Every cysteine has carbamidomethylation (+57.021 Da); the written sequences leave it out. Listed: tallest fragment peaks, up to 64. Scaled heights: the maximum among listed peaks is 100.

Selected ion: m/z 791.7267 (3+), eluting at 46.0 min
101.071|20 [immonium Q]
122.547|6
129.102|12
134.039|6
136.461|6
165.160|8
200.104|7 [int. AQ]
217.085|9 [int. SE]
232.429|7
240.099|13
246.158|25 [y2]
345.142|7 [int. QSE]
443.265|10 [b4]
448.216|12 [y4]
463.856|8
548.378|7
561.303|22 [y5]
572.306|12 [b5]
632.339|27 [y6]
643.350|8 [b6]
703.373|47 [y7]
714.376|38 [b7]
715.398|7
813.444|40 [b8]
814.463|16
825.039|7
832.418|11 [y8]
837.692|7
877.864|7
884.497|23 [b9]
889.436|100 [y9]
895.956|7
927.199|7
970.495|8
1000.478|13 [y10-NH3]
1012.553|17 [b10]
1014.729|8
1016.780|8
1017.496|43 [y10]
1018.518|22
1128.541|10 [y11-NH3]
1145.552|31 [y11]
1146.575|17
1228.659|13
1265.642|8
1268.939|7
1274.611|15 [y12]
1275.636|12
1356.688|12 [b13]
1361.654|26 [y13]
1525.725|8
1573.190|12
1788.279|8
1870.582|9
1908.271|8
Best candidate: NSKLEAAVAQSEQQGEAALSDAR
Chance of being right: 99%
Formula: C96H161N31O39; Intensity explained: 68%; Bonds covered: 17 of 22; Measured neutral mass: 2372.158 Da

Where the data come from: Sample origin: Homo sapiens. Fragmented by HCD.